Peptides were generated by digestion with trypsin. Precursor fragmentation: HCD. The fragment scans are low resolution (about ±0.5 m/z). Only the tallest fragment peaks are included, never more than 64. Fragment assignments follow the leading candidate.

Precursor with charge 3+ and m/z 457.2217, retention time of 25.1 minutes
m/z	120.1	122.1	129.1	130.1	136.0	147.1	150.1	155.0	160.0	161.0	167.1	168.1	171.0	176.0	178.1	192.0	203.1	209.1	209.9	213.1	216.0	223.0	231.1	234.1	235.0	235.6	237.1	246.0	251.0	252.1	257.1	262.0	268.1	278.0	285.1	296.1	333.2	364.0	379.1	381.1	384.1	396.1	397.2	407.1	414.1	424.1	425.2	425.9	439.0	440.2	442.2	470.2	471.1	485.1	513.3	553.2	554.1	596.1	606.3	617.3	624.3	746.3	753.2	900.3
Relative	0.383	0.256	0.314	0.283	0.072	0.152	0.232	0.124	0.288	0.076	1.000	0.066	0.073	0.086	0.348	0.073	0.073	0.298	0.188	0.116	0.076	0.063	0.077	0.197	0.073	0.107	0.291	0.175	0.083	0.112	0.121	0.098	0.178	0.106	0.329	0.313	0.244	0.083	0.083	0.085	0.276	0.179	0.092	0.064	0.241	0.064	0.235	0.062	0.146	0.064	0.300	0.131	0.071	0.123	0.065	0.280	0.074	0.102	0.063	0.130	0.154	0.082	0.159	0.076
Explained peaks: 147.1 [y1], 234.1 [y2], 333.2 [y3], 470.2 [y4], 235.6 [y4++], 617.3 [y5], 746.3 [y6], 296.1 [b2], 425.2 [b3], 213.1 [b3++], 553.2 [b4], 624.3 [b5], 753.2 [b6], 900.3 [b7], 129.1 [y1-H2O], 278.0 [b2-H2O], 407.1 [b3-H2O], 606.3 [b5-H2O], 167.1 [a1], 268.1 [a2], 442.2 [b7-H2O++ or b7-NH3++], 120.1 [imm. F], 554.1 [b4 M+1]
Top candidate: H[+57.0215]TEQAEFHVSK (confidence 0.40); [+57.0215]-HTEQAEFHVSK (confidence 0.35)